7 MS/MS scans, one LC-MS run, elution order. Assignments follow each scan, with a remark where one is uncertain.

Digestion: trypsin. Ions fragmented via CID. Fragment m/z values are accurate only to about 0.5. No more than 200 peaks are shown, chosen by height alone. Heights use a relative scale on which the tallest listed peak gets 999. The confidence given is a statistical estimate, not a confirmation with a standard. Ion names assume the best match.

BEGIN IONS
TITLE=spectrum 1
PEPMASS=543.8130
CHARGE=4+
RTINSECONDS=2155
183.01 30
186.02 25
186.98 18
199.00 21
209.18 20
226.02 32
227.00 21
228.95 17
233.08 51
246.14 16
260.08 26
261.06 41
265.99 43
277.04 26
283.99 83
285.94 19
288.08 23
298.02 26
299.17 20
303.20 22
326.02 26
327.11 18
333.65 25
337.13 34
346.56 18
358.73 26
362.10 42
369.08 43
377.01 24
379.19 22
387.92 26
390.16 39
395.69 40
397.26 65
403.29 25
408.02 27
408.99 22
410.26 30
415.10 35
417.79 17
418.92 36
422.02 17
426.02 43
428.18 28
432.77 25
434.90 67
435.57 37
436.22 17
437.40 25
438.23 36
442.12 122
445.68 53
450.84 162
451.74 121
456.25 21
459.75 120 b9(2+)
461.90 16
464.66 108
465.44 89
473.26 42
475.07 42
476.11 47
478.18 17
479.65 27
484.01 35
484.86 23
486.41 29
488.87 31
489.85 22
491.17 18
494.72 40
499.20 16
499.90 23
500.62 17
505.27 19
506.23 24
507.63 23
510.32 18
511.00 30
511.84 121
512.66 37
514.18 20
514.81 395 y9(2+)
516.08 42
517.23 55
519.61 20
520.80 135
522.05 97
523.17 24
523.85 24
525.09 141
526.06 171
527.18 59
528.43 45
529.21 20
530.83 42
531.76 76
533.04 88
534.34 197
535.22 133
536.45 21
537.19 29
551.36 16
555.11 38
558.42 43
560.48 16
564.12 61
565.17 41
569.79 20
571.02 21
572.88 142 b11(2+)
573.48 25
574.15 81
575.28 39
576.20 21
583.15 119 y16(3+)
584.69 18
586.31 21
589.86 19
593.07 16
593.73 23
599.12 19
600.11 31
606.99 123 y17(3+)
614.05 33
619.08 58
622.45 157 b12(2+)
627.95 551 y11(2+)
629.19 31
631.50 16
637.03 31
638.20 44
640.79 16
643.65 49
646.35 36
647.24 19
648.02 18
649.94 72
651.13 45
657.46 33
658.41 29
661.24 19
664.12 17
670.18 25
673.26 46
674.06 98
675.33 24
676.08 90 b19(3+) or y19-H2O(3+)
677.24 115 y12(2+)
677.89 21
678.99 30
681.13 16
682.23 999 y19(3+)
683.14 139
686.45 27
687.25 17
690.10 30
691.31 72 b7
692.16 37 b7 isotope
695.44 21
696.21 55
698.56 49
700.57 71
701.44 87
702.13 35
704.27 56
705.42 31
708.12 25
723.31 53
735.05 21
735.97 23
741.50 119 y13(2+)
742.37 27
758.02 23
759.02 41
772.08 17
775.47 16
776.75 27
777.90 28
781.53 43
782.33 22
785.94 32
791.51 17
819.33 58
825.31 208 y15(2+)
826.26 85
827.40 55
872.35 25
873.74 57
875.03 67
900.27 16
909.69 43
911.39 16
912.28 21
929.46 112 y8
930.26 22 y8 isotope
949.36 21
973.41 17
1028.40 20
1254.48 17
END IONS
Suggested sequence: KPEAPPAKVPEVPKEVVTEK
P(correct): 0.99
Could also be: n/a
PTMs: none | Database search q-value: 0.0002 | Order taken from the database: P2-E3, P6-A7, P10-E11, P13-K20

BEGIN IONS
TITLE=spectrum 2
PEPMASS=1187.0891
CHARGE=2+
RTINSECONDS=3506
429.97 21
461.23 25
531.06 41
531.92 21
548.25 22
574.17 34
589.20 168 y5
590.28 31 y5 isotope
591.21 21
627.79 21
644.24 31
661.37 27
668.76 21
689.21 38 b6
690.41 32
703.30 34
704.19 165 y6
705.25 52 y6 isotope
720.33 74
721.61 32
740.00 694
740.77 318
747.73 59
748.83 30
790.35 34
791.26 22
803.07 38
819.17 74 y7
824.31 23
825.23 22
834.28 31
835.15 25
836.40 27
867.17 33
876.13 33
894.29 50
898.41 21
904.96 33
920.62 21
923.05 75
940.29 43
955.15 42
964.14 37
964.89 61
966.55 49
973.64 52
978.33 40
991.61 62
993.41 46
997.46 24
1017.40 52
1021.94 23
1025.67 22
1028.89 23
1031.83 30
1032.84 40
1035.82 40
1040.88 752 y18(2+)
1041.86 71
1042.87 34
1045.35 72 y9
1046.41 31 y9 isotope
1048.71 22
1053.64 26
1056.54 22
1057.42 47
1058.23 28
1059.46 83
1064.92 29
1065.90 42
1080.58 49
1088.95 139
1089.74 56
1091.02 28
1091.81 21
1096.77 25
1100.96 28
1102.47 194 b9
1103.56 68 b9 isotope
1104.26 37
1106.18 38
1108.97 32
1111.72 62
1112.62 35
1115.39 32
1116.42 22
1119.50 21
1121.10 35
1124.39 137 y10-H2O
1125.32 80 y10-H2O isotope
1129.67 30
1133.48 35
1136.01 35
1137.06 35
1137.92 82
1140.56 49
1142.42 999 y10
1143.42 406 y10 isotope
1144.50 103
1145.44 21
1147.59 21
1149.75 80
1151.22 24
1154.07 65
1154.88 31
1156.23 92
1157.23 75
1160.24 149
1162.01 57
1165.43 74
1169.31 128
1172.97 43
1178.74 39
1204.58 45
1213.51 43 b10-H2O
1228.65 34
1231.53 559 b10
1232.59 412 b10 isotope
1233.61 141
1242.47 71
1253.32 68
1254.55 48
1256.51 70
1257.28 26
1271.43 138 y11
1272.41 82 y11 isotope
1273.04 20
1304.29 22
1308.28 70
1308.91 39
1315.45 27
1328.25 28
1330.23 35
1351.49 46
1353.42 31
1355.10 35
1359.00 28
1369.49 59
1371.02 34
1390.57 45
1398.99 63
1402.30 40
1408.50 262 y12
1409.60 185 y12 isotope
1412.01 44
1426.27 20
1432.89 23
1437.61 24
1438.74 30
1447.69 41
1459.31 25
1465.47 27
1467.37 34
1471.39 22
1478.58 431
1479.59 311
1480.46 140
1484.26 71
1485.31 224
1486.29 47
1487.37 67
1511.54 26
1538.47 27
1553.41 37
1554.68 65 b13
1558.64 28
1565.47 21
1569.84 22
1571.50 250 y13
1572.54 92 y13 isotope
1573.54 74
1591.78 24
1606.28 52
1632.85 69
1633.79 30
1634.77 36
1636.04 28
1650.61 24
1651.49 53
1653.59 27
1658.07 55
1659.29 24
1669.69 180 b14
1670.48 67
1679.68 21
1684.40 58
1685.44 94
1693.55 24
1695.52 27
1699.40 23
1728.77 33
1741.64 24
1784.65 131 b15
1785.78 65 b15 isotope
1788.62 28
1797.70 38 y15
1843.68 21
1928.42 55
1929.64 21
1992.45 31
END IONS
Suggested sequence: YEVLALLYHEPPEDDKASQR
P(correct): 0.99
Could also be: n/a
PTMs: none | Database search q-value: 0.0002 | Order taken from the database: Y1-E2, V3-A5, P12-E13, K16-R20

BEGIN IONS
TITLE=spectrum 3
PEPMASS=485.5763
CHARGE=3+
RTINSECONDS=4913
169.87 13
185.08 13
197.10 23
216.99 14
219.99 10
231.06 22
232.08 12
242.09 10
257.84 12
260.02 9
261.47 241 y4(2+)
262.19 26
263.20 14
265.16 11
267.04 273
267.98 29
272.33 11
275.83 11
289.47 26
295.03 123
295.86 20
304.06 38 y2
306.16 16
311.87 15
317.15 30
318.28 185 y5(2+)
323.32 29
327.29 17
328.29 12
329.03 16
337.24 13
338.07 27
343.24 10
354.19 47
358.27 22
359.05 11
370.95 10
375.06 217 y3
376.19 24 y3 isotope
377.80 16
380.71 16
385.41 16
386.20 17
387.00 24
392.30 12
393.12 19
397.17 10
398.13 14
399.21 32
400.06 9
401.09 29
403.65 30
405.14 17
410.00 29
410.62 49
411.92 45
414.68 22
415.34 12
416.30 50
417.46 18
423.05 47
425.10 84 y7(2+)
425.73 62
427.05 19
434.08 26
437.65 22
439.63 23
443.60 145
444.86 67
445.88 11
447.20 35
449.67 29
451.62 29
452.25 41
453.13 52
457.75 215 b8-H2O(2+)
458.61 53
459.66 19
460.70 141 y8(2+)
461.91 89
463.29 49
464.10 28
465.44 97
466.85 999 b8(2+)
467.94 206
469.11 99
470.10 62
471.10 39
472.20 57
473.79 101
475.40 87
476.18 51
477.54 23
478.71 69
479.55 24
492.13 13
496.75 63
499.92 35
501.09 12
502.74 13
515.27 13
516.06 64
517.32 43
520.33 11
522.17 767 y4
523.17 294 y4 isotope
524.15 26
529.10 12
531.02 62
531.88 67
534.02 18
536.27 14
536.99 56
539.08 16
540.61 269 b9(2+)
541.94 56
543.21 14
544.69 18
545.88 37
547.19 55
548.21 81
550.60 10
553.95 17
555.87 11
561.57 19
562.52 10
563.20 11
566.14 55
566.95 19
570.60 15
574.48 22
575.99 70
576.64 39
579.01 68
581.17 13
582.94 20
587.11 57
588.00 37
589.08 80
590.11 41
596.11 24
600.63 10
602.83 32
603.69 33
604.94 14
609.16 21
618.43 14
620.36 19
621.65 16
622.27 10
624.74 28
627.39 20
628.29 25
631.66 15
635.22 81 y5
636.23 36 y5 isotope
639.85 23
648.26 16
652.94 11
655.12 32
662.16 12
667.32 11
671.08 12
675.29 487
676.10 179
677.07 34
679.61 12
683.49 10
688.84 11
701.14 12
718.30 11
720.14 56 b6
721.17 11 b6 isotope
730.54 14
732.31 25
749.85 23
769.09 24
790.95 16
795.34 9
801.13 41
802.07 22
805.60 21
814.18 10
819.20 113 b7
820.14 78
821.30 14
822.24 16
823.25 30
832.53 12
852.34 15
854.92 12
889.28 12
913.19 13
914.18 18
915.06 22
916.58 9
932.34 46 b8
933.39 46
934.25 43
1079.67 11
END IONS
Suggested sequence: EFWAADVIFAER at M+1
P(correct): 0.90
Could also be: MEVYLPSLPM(ox)MK - 0.05
PTMs: none | Order taken from the database: E1-A4, E11-R12

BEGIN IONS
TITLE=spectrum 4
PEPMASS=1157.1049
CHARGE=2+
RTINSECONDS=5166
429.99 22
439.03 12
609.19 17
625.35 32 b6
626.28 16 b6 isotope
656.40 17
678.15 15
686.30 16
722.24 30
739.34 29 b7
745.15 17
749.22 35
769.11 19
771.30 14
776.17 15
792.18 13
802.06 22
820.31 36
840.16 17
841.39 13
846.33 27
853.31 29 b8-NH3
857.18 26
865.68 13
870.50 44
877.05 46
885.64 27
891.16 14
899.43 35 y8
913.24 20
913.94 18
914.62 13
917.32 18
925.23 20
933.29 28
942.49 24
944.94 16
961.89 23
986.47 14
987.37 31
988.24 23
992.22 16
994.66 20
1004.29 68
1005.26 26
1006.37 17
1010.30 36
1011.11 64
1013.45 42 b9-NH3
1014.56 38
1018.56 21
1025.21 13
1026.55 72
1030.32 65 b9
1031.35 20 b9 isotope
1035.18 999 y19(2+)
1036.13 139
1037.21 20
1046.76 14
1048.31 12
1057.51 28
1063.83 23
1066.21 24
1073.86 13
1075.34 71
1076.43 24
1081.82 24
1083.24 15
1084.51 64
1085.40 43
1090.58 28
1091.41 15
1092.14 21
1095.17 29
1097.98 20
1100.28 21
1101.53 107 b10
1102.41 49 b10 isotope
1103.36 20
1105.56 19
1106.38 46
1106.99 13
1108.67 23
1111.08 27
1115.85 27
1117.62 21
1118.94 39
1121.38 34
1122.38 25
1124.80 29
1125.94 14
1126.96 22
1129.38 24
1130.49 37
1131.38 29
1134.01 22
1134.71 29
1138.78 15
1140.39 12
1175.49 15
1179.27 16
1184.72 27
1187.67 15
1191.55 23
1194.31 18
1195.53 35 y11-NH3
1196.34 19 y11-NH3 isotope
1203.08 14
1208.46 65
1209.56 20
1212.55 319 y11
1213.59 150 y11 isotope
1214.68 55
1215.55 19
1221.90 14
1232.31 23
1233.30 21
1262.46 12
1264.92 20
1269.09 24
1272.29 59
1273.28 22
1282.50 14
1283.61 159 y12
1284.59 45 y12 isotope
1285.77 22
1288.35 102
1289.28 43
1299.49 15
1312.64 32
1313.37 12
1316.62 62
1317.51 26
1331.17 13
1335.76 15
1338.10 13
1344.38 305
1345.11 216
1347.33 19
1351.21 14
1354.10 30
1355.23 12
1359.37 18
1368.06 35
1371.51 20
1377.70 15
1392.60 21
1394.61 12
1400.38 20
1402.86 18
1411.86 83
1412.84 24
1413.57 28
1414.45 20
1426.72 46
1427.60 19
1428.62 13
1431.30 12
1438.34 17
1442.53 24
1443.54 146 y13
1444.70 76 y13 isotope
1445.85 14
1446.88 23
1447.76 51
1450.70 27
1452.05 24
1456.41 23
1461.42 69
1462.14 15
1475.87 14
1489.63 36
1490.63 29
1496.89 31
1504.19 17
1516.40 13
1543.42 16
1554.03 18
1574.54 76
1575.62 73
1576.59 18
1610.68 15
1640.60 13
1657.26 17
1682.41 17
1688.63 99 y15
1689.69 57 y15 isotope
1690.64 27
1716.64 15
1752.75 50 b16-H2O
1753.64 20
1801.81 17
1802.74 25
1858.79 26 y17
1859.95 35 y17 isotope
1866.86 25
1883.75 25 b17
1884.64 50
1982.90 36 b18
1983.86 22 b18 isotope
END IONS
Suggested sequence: MLPIGLNMC(cam)APTDQDLIVLAK
P(correct): 0.99
Could also be: n/a
PTMs: carbamidomethylation on C9 | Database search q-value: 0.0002 | Order taken from the database: M1-L2, P3-I4, G5-L6, P11-D13, Q14-I17, L19-K21

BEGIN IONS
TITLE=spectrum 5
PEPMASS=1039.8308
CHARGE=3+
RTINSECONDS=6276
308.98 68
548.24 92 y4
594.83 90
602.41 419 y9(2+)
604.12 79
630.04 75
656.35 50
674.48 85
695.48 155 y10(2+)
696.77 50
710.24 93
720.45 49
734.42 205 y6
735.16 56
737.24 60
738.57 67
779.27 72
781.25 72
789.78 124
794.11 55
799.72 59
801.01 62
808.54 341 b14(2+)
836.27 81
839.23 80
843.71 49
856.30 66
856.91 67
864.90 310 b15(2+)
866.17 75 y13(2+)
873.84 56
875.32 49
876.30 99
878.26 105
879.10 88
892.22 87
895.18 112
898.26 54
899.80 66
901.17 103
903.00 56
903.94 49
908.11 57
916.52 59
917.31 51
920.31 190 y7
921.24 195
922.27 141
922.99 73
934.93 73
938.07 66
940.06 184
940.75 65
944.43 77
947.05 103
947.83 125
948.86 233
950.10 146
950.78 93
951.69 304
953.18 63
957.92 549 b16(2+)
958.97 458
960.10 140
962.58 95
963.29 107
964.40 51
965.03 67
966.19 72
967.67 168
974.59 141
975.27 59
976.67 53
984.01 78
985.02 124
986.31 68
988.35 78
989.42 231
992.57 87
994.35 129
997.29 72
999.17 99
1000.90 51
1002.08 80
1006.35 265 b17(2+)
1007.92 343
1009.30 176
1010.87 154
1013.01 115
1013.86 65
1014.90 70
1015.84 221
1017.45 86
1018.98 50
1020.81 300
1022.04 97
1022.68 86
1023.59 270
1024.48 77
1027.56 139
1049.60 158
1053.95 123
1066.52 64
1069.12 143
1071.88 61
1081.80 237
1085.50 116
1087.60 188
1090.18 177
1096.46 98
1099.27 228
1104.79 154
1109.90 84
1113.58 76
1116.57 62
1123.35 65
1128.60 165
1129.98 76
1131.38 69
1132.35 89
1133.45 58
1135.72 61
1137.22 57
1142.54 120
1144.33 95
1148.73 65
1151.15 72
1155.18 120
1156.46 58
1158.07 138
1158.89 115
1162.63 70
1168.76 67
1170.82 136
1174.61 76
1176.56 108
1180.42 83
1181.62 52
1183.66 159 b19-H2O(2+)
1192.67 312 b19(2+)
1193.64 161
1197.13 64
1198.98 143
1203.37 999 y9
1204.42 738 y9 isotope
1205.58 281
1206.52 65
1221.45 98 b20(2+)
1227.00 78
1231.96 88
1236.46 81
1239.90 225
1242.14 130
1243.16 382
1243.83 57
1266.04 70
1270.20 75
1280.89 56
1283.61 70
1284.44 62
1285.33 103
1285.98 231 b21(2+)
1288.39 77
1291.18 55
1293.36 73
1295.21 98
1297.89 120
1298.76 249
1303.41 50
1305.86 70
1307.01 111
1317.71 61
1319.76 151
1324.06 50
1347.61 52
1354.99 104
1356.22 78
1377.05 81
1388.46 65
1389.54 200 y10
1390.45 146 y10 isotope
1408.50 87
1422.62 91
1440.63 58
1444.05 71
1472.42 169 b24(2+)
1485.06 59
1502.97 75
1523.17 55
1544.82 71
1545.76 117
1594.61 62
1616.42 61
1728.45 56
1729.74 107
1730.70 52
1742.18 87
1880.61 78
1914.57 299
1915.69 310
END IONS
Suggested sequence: LAMFILDDHDTDLDLWPWWGEPIYR
P(correct): 0.90
Could also be: n/a
PTMs: none | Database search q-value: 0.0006 | Order taken from the database: L1-D12, L13-D14, P22-Y24

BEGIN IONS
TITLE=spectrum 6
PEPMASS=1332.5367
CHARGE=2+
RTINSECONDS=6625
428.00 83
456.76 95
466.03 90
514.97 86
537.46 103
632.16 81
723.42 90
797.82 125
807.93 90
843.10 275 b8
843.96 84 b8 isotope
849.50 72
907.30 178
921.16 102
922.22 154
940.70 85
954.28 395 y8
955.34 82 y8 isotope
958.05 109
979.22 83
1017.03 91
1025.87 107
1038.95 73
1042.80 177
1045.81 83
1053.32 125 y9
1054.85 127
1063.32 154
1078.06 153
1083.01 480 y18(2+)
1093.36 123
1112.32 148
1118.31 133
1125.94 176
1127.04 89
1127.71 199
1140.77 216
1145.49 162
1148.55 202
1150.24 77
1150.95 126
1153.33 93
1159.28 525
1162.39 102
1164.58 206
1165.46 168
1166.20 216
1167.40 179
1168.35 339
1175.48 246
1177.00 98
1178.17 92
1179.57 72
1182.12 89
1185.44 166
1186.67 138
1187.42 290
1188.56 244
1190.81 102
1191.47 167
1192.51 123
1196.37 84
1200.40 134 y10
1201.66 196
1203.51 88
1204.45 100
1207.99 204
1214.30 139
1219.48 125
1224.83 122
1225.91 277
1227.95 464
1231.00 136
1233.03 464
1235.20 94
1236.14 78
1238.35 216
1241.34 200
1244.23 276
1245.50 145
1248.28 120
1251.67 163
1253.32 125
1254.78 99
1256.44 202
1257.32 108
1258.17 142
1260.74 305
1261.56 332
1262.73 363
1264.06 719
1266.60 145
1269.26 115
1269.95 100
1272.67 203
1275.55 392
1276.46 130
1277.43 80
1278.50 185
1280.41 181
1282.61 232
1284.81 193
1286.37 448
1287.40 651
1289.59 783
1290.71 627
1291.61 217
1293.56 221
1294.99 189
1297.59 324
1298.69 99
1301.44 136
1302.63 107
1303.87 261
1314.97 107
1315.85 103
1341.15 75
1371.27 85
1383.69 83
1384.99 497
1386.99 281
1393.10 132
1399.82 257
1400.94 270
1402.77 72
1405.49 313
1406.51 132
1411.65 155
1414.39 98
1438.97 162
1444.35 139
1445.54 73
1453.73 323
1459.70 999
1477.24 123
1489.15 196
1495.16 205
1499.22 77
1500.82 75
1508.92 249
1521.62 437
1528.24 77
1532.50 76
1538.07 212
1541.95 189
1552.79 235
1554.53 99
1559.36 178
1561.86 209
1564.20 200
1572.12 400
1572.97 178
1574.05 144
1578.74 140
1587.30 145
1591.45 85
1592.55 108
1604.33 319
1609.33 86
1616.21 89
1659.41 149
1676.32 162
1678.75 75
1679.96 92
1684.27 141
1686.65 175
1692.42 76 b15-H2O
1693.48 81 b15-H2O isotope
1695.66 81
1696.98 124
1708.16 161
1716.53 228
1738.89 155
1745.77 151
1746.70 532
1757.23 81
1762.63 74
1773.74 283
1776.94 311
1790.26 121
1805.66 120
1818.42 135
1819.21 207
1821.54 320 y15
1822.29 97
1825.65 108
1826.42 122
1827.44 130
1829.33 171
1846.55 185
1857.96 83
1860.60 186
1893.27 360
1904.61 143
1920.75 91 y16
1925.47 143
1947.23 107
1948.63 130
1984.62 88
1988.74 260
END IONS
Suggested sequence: (pyro)-QTGDDDEVDDFEDFVFGHFFGDK
P(correct): 0.60
Could also be: none of these - 0.40

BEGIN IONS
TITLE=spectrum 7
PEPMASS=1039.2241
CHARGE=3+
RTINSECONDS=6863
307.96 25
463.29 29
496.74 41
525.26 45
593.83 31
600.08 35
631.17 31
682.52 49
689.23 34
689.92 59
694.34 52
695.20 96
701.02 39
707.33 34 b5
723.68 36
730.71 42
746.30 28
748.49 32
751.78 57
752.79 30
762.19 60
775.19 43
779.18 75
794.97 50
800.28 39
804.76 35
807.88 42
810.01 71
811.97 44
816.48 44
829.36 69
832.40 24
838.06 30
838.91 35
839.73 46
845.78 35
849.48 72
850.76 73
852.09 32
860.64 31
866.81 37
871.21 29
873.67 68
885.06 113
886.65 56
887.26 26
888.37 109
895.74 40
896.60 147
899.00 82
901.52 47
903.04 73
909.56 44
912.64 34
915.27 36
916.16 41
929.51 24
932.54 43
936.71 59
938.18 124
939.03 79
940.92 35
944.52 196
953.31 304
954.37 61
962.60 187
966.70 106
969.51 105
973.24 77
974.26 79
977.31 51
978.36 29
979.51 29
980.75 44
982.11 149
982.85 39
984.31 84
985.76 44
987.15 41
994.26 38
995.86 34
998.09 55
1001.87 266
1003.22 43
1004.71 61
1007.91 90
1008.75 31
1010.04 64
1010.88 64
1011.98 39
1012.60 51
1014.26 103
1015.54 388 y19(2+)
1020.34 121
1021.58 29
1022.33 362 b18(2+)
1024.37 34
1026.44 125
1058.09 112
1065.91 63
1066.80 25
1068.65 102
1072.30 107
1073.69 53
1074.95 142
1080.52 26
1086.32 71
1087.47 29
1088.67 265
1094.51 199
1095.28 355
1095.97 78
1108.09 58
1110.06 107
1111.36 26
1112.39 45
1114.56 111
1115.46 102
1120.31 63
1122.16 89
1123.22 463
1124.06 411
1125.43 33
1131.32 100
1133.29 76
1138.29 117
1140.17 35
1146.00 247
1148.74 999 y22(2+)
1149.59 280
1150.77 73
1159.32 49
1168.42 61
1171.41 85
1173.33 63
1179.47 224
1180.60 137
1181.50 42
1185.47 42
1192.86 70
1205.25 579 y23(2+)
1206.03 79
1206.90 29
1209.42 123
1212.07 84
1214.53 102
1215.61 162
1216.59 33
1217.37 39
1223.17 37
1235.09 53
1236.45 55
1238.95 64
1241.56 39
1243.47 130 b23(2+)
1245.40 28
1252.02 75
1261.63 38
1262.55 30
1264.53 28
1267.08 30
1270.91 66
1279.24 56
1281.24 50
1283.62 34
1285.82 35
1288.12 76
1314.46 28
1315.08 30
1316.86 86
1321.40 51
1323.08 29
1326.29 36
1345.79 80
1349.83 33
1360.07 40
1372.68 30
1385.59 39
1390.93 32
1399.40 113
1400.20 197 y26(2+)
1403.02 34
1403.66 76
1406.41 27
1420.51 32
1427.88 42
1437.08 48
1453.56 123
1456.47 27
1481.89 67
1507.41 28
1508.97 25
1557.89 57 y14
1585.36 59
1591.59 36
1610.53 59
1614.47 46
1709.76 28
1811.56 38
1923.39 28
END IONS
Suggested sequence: MWFEILPGLAIMGVC(cam)LVIPGVSTAYIHK
P(correct): 0.90
Could also be: n/a
PTMs: carbamidomethylation on C15 | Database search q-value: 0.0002 | Order taken from the database: M1-W2, F3-I5, P7-L9, A10-V14, C15-I18, P19-T23, A24-K28